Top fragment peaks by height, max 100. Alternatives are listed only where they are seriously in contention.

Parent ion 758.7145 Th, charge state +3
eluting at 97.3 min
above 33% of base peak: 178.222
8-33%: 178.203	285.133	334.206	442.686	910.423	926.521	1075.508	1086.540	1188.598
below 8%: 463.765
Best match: HFQEISWFLC(+57.02)PFHLSVAR
Assignment confidence: 60%
Observed mass: 2273.122 Da
Fragment annotation:
- b2, 285.133
- y8^2, 463.765
- b7-H2O, 910.423
- y8, 926.521
- b8, 1075.508
- y9, 1086.540
- b9, 1188.598

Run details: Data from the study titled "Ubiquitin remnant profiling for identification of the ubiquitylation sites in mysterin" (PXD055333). Sample source (organism): Homo sapiens. Conditions of this sample: strain: HEK293T; material: cells; extract: K-ε-GG ubiquitin remnant peptide enrichment. Digestion was done with trypsin. Data were collected with HCD fragmentation on Orbitrap Fusion Lumos.